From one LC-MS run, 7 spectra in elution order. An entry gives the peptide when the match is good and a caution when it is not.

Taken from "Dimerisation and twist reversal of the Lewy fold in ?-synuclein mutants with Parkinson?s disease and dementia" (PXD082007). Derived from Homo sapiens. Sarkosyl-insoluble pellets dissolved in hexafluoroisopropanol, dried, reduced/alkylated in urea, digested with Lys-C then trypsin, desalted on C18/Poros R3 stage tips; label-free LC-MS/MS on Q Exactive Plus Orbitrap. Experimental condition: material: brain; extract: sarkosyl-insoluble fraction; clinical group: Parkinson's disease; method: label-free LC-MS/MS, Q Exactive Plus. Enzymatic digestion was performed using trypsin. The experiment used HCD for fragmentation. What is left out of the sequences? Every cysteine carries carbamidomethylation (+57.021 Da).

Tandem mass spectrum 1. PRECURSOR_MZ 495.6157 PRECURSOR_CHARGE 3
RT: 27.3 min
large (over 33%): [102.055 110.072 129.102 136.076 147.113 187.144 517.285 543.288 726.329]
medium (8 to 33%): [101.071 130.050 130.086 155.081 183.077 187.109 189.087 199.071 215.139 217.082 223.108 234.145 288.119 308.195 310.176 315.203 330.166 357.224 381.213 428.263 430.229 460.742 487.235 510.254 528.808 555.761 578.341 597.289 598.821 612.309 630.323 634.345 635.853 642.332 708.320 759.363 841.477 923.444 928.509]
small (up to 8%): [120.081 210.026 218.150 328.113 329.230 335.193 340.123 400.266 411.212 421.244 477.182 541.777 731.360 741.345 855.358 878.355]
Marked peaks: 147.113 y1 +K, 218.150 y2 +A, 315.203 y3 +P, 308.195 y6^2+ +AKT, 841.477 y8 +PE, 421.244 y8^2+, 928.509 y9 +S, 528.808 y10^2+ +K, 578.341 y11^2+ +V, 635.853 y12^2+ +D, 215.139 b2 +TL, 330.166 b3 +D, 634.345 b12^2+, 129.102 y1-H2O, 130.086 y1-NH3, 187.144 a2, 430.229 DVKS internal, 102.055 E immonium
Proposed peptide: TLDVKSPEAKTPAK
Match confidence: secure
Probably mixed in: RSIADSEESEAYK (3+), giving 310.176 y2, 357.224 b3, 381.213 y3, 428.263 b4, 510.254 y4, 543.288 b5, 597.289 y5, 630.323 b6, 726.329 y6, 759.363 b7

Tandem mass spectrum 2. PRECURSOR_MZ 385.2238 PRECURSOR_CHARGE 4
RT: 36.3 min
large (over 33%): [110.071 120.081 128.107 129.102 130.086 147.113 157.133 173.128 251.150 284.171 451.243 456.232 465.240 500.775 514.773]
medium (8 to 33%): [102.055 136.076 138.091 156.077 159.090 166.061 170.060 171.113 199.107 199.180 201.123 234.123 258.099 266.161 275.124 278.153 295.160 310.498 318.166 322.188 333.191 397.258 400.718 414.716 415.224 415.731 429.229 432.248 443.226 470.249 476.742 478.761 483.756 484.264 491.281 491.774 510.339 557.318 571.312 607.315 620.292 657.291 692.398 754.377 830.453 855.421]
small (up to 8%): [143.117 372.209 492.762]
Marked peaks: 147.113 y1 +K, 284.171 y2 +H, 397.258 y3 +I, 510.339 y4 +L, 414.716 b8^2+, 465.240 b9^2+ +T, 310.498 b9^3+, 514.773 b10^2+ +V, 571.312 b11^2+ +L, 129.102 y1-H2O, 130.086 y1-NH3, 266.161 y2-H2O, 754.377 b7-NH3, 456.232 b9-H2O^2+, 110.071 H immonium
Proposed peptide: AGRRGLCGTVLIHK
Match confidence: probable

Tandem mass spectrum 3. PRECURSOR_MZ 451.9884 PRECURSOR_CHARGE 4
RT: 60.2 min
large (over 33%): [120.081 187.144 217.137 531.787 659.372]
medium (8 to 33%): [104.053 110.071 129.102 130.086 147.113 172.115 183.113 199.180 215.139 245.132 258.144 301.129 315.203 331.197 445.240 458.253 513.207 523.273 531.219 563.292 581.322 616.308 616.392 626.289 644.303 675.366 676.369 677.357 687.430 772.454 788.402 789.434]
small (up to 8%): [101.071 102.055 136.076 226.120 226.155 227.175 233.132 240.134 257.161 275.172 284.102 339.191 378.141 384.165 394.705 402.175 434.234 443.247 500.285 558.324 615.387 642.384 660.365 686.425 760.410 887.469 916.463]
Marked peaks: 147.113 y1 +K, 275.172 y2 +Q, 500.285 y4 +PQ, 458.253 y8^2+, 531.787 y9^2+ +F, 581.322 y10^2+ +V, 301.129 b2 +YH, 402.175 b3 +T, 531.219 b4 +E, 644.303 b5 +I, 129.102 y1-H2O, 130.086 y1-NH3, 257.161 y2-H2O, 258.144 y2-NH3, 523.273 y9-NH3^2+, 384.165 b3-H2O, 513.207 b4-H2O, 626.289 b5-H2O, 616.308 a5, 226.120 PQ internal, 443.247 TEIV internal, 101.071 Q immonium, 102.055 E immonium, 110.071 H immonium, 120.081 F immonium, 136.076 Y immonium
Proposed peptide: YHTEIVFARTSPQQK
Match confidence: secure
Probably mixed in: MLTINPSK (2+), giving 245.132 b2, 331.197 y3, 445.240 y4, 558.324 y5, 659.372 y6, 772.454 y7

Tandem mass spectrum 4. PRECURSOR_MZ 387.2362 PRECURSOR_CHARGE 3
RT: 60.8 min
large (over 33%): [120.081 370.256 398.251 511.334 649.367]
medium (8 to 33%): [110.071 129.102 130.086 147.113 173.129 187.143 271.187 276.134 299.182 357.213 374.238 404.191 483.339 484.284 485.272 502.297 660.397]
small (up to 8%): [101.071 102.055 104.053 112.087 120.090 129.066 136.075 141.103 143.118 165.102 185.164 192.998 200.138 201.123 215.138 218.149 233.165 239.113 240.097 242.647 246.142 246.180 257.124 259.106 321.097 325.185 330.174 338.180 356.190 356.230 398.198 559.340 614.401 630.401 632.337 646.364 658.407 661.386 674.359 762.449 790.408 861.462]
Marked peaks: 147.113 y1 +K, 246.180 y2 +V, 374.238 y3 +Q, 502.297 y4 +Q, 649.367 y5 +F, 325.185 y5^2+, 762.449 y6 +L, 299.182 b3 +RAA, 398.251 b4 +V, 511.334 b5 +L, 658.407 b6 +F, 129.102 y1-H2O, 130.086 y1-NH3, 356.230 y3-H2O, 357.213 y3-NH3, 484.284 y4-H2O, 485.272 y4-NH3, 632.337 y5-NH3, 271.187 a3, 370.256 a4, 483.339 a5, 257.124 QQ internal, 276.134 FQ internal, 356.190 QQV internal, 404.191 FQQ internal, 101.071 Q immonium, 112.087 R-NH3 immonium, 120.081 F immonium
Proposed peptide: RAAVLFQQVK
Match confidence: secure

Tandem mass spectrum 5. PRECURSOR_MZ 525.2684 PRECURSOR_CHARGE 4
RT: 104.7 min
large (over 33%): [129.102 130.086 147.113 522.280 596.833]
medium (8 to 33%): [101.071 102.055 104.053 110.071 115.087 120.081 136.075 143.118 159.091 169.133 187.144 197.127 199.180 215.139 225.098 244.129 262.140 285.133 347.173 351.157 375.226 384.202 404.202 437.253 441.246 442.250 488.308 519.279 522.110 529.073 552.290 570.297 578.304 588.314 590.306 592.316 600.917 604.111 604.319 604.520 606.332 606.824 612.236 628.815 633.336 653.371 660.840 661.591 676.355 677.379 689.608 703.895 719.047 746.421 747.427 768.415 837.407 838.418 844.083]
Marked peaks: 147.113 y1 +K, 596.833 y9^2+, 653.371 y10^2+ +L, 703.895 y11^2+ +T, 768.415 y12^2+ +E, 129.102 y1-H2O, 130.086 y1-NH3, 588.314 y9-NH3^2+, 347.173 a3, 102.055 E immonium, 104.053 M immonium, 110.071 H immonium, 136.075 Y immonium
Proposed peptide: M[+15.9949]NIGMETLPHERLLHYK
Match confidence: uncertain
Other candidates: MNIGM[+15.9949]ETLPHERLLHYK, outside chance
Localization is not certain.

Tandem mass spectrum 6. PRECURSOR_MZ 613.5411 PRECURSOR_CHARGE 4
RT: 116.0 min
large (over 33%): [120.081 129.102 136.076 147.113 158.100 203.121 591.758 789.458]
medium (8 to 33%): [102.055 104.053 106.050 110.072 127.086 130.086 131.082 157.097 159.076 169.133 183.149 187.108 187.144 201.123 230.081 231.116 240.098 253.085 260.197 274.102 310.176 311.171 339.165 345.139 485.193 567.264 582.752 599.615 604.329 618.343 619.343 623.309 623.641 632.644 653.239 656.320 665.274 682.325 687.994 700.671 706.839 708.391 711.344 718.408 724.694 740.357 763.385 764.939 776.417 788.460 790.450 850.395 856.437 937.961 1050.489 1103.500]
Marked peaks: 106.050 y1 +S, 253.085 y2 +M[+15.9949], 682.325 y18^3+, 665.274 b5, 850.395 b14^2+, 567.264 b14^3+, 599.615 b15^3+ +P, 632.644 b16^3+ +V, 1050.489 b18^2+ +FG, 700.671 b18^3+, 311.171 NPV internal, 102.055 E immonium, 104.053 M immonium, 110.072 H immonium, 120.081 F immonium, 136.076 Y immonium
Proposed peptide: KDYEEIGPSICRHNPVFGVM[+15.9949]S
Match confidence: probable

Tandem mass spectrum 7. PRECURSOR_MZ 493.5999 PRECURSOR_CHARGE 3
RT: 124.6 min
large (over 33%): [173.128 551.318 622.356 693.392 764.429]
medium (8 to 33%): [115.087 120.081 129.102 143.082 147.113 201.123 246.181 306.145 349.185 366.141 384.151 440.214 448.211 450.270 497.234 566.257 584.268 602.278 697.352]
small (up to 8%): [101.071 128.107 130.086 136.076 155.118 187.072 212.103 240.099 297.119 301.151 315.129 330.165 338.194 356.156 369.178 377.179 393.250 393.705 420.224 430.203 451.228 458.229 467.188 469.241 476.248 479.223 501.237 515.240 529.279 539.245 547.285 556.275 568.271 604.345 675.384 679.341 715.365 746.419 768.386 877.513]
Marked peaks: 147.113 y1 +K, 246.181 y2 +V, 393.250 y3 +F, 450.270 y4 +G, 551.318 y5 +T, 622.356 y6 +A, 693.392 y7 +A, 764.429 y8 +A, 877.513 y9 +I, 201.123 b2 +TV, 330.165 b3 +E, 458.229 b5 +GA, 515.240 b6 +G, 602.278 b7 +S, 715.365 b8 +I, 129.102 y1-H2O, 130.086 y1-NH3, 604.345 y6-H2O, 675.384 y7-H2O, 338.194 y7-H2O^2+, 746.419 y8-H2O, 369.178 b4-H2O, 440.214 b5-H2O, 497.234 b6-H2O, 584.268 b7-H2O, 697.352 b8-H2O, 768.386 b9-H2O, 173.128 a2, 115.087 AA-CO internal, 143.082 AA internal, 187.072 EG internal, 301.151 AATG internal, 306.145 TGF internal, 315.129 EGAG internal, 377.179 ATGF internal, 120.081 F immonium
Proposed peptide: TVEGAGSIAAATGFVK
Match confidence: secure